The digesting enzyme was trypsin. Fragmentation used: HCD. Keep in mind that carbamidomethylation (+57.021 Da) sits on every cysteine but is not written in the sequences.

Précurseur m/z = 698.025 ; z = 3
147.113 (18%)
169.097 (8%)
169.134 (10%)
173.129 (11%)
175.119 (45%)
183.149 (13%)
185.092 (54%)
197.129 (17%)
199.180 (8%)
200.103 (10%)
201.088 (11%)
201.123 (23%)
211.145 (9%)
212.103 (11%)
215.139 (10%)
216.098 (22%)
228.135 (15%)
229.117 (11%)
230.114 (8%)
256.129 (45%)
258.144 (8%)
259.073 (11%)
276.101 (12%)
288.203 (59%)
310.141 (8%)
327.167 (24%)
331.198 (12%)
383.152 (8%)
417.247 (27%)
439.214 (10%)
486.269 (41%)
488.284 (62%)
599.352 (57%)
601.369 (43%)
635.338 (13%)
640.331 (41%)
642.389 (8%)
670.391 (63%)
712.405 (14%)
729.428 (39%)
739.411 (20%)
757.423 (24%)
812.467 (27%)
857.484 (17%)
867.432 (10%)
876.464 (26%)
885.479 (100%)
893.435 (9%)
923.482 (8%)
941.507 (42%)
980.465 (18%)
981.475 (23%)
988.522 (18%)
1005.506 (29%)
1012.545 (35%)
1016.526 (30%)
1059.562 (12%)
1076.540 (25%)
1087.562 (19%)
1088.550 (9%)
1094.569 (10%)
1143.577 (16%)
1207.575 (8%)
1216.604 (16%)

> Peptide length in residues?
Length: 18 residues.

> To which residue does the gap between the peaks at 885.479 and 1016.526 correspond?
They sit 131.047 apart, and that matches methionine (M) (residue mass 131.040).

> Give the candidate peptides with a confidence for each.
1. RLTDLASQMAEM(ox)QLAELR, probability 99%

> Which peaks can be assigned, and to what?
885.479 is b8, 670.391 is b6, 488.284 is y4, 288.203 is y2, 599.352 is b5, 175.119 is y1, 601.369 is y5, 941.507 is y8-CH4SO, 486.269 is b4, 729.428 is y6, 1012.545 is y9-CH4SO, 1016.526 is b9, 1005.506 is y8, 812.467 is y7-CH4SO, 417.247 is y3, 876.464 is y7, 1076.540 is y9, 757.423 is b7, 201.123 is DL-CO internal, 216.098 is SQ internal, 739.411 is b7-H2O, 1087.562 is b10, 988.522 is a9, 197.129 is LT-H2O internal, 857.484 is a8, 1216.604 is b11, 712.405 is y6-NH3, 1059.562 is a10, 276.101 is M(ox)Q internal, 201.088 is AE internal, 229.117 is DL internal, 215.139 is LT internal, 1207.575 is y10

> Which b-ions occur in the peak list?
b4, b5, b6, b7, b8, b9, b10 and b11.